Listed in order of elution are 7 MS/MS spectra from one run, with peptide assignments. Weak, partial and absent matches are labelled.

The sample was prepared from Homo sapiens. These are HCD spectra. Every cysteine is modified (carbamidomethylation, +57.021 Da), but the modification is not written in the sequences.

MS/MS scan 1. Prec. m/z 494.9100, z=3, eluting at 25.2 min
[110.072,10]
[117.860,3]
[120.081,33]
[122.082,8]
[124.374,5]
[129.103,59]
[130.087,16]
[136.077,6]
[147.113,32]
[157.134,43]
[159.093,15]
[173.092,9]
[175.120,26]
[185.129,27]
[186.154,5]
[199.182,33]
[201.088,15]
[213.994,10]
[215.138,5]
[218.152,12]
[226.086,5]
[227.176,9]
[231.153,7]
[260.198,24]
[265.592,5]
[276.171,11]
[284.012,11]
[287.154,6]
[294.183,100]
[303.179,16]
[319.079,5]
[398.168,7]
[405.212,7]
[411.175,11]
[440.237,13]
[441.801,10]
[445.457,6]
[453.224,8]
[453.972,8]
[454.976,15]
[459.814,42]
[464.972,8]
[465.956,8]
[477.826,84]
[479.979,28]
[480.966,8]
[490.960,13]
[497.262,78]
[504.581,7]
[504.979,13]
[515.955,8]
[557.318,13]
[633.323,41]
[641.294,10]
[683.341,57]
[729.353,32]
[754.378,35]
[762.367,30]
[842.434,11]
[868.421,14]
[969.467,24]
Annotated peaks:
110.072,Imm-H
157.134,a2
159.093,Imm-W
175.120,y1
185.129,b2
303.179,y2
440.237,y3
497.262,y4
641.294,y11-17^2
683.341,y5
729.353,b7
754.378,y6
868.421,y7
969.467,y8
Candidates, best first:
1. LASNQTNAWGHQR	fairly confident, 90%
Chemical formula: C62H95N23O20

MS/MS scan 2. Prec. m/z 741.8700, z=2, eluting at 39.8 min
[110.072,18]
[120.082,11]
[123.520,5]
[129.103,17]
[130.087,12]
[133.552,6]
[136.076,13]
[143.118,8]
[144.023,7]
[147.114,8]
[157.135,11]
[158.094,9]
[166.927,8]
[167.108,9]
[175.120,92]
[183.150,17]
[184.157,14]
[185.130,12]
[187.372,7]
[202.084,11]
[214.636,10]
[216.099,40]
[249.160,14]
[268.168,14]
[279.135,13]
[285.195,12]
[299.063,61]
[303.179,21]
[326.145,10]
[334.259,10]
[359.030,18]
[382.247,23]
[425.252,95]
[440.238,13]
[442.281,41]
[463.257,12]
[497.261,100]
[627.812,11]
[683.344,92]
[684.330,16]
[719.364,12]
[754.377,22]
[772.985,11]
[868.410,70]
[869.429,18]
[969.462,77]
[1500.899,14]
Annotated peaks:
110.072,Imm-H
157.135,a2
158.094,y1-17
175.120,y1
185.130,b2
202.084,internal SN
216.099,internal TN
303.179,y2
440.238,y3
497.261,y4
683.344,y5
754.377,y6
868.410,y7
969.462,y8
Candidates, best first:
1. LASNQTNAWGHQR	confident, 99%
Chemical formula: C62H95N23O20

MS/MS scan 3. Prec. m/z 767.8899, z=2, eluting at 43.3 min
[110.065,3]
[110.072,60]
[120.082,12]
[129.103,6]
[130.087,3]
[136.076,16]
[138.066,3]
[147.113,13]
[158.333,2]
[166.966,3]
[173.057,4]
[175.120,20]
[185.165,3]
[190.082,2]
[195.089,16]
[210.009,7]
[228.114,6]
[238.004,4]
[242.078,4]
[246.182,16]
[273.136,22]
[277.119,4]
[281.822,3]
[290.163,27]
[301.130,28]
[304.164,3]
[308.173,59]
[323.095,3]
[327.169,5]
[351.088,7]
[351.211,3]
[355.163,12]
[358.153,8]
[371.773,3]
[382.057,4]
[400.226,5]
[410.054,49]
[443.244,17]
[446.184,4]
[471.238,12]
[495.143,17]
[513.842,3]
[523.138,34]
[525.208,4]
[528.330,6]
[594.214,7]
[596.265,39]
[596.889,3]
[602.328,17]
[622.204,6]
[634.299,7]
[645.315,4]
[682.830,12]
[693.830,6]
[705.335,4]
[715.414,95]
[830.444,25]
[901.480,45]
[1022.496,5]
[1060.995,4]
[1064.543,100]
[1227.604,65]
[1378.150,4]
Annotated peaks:
110.072,Imm-H
136.076,Imm-Y
175.120,y1
195.089,internal GH
273.136,internal HY-28
290.163,b3-18
301.130,internal HY
304.164,y2
308.173,b3
358.153,internal GHY
400.226,y3-17
443.244,a4
471.238,b4
602.328,y5
634.299,b5
682.830,y11^2
705.335,b6
715.414,y6
830.444,y7
901.480,y8
1064.543,y9
1227.604,y10
Candidates, best first:
1. LGHYYADLGQLER	confident, 99%
Chemical formula: C69H103N19O21

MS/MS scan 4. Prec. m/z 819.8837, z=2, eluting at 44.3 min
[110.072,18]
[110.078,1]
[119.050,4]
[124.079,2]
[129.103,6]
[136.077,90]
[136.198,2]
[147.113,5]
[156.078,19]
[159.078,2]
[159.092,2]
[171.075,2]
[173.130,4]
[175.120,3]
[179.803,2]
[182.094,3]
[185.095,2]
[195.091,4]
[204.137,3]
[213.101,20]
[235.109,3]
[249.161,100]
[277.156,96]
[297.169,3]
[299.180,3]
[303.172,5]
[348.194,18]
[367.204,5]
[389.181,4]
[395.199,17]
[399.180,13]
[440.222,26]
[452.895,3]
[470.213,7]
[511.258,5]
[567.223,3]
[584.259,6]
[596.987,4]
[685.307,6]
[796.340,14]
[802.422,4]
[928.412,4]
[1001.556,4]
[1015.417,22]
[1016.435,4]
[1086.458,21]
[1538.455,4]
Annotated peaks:
110.072,Imm-H
136.077,Imm-Y
156.078,y1
159.078,internal AS
159.092,Imm-W
213.101,y2
249.161,a2
277.156,b2
348.194,internal YLA
399.180,y3
440.222,b3
470.213,y4
567.223,y5-17
584.259,y5
685.307,y6
796.340,y7-17
1015.417,y9
1086.458,y10
Candidates, best first:
1. YLYLASN(deam)QTNAWGH	leaning, 70%
2. YLYLASNQ(deam)TNAWGH	doubtful, 30%
Positional isomers that this scan does not fully resolve.

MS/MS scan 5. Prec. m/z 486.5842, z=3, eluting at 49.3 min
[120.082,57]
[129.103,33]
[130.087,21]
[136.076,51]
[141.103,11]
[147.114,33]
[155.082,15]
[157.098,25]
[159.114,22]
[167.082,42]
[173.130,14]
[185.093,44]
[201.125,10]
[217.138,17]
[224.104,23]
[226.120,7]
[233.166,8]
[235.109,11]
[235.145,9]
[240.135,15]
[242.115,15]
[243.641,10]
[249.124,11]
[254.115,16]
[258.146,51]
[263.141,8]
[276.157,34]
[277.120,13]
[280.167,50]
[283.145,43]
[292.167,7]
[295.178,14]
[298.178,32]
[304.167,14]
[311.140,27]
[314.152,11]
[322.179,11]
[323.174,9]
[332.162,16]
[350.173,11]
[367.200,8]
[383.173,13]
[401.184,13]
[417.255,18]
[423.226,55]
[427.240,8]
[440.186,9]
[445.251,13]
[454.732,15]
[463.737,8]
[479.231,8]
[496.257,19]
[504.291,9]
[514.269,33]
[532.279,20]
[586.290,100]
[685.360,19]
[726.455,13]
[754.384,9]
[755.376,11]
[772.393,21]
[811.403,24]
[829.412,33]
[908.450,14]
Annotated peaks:
120.082,Imm-F
129.103,y1-18
130.087,y1-17
136.076,Imm-Y
147.114,y1
155.082,internal PG
157.098,a2
167.082,b2-18
173.130,internal SI-28
185.093,b2
201.125,internal SI
224.104,internal SPG-18
235.109,internal FS
235.145,internal VY-28
242.115,internal SPG
249.124,internal FE-28
258.146,y2-18
263.141,internal VY
276.157,y2
277.120,internal FE
280.167,b3-18
283.145,internal YF-28
298.178,b3
311.140,internal YF
314.152,internal FSP-18
332.162,internal FSP
350.173,internal SVY
417.255,a4
423.226,y3
427.240,b4-18
440.186,internal YFE
445.251,b4
454.732,y8-18^2
463.737,y8^2
514.269,b5-18
532.279,b5
586.290,y4
685.360,y5
754.384,y6-18
755.376,b8-18
772.393,y6
811.403,y7-18
829.412,y7
908.450,y8-18
Candidates, best first:
1. PSIFSPGSVYFEK	confident, 99%
Chemical formula: C70H100N14O20

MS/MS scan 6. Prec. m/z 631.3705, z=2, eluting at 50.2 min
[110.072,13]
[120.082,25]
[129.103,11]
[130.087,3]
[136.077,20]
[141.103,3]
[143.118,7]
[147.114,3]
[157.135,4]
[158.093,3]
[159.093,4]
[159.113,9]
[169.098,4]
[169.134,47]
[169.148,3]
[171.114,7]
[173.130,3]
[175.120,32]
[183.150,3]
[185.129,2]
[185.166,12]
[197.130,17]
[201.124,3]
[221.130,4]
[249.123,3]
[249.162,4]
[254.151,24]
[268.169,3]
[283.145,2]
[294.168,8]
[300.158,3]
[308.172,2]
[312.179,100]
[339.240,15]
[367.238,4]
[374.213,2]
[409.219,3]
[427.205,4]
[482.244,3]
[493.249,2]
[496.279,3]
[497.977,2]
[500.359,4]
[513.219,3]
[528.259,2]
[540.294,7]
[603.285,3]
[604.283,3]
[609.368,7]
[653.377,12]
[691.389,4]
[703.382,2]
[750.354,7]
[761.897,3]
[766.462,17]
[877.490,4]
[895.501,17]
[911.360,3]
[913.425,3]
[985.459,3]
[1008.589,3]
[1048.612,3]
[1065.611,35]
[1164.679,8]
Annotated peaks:
110.072,Imm-H
143.118,internal GL-28
158.093,y1-17
169.134,a2
171.114,internal GL
175.120,y1
197.130,b2
254.151,b3
294.168,y2-18
300.158,internal GLE
312.179,y2
339.240,a4
367.238,b4
427.205,y3
496.279,b5
540.294,y4
609.368,b6
653.377,y5
766.462,y6
877.490,y7-18
895.501,y7
1008.589,y8
1065.611,y9
1164.679,y10
Candidates, best first:
1. PVGLELLLDHR	confident, 99%
Chemical formula: C57H96N16O16

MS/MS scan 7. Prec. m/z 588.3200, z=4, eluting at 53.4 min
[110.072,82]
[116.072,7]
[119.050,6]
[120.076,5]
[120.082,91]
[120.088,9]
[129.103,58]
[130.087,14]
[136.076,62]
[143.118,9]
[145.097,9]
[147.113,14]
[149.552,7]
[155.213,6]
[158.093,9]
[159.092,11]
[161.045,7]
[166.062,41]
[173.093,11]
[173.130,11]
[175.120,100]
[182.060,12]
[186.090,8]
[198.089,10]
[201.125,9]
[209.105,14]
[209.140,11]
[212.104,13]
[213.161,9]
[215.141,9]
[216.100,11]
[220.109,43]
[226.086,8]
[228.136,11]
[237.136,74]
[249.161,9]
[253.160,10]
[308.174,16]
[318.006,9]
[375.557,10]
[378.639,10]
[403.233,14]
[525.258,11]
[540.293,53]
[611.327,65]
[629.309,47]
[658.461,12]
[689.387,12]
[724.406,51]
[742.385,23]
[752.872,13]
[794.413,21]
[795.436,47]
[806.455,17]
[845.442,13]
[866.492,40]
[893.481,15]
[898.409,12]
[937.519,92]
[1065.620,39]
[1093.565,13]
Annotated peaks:
110.072,Imm-H
120.082,Imm-F
158.093,y1-17
175.120,y1
209.105,internal AH
403.233,y3
540.293,y4
611.327,y5
724.406,y6
795.436,y7
866.492,y8
937.519,y9
1065.620,y10
Candidates, best first:
1. CIFSVELQ(deam)LPPKAAALAHLDR	leaning, 75%
2. CIFSVELQLPPKAAALAHLDR isolated at M+1	doubtful, 15%
The extra dalton could be deamidation or an isotope peak.